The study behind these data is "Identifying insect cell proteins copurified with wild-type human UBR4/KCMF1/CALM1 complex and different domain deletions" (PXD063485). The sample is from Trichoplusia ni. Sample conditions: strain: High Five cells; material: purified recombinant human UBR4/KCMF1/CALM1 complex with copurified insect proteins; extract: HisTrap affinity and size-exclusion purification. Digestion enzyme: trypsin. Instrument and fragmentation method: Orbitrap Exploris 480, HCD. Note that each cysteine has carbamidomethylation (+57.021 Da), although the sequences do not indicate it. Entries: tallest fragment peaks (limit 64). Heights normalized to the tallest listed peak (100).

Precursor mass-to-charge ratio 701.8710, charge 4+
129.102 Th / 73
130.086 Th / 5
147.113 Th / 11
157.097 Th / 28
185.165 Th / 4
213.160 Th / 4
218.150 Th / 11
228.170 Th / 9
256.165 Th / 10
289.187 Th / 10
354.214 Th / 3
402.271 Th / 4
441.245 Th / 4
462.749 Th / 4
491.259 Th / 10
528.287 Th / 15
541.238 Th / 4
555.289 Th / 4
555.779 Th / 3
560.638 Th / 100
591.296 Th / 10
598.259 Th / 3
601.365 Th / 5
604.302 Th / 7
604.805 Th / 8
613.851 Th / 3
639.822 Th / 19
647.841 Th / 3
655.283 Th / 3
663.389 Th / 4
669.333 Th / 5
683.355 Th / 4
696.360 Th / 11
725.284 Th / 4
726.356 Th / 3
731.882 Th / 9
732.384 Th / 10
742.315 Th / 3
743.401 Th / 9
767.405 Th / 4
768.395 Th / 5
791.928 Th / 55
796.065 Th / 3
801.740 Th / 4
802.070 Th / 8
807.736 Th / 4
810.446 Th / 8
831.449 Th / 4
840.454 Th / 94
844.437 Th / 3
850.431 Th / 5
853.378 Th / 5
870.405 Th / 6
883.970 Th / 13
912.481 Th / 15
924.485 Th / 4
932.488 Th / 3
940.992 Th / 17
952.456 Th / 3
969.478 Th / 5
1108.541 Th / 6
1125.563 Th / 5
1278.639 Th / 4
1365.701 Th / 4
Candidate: [Carbamyl]-LVKPGASNNGGSPPCVVRGGAGGAGAALAAK
Confidence: 85%
PTMs: carbamylation on the N-terminus
Chemical formula: C117H198N40O38S
Explained intensity: 77%
Backbone bonds with an ion: 17 of 30
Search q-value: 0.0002
Source protein: Ataxin-2-like protein (LOC113495904, A0A7E5VQT9)
Position in protein: 280-310
Taxon: Trichoplusia ni
Observed mass: 2803.455 Da
Fragment annotation: 147.113 y1 +K | 218.150 y2 +A | 289.187 y3 +A | 402.271 y4 +L | 601.365 y7 +GAA | 613.851 y15 2+ | 663.389 y16 2+ +V | 743.401 y17 2+ +C | 791.928 y18 2+ +P | 528.287 y18 3+ | 840.454 y19 2+ +P | 560.638 y19 3+ | 883.970 y20 2+ +S | 912.481 y21 2+ +G | 940.992 y22 2+ +G | 807.736 y28 3+ | 850.431 y29 3+ +K | 157.097 b1 +[Carbamyl]-L | 256.165 b2 +V | 810.446 b8 | 924.485 b9 +N | 462.749 b9 2+ | 491.259 b10 2+ +G | 1125.563 b12 +GS | 801.740 b27 3+ | 130.086 y1-NH3 | 1108.541 b12-NH3 | 129.102 a1 | 228.170 a2 | 354.214 internal-KPGA | 541.238 internal-PGASNN | 802.070 b27 3+ 13C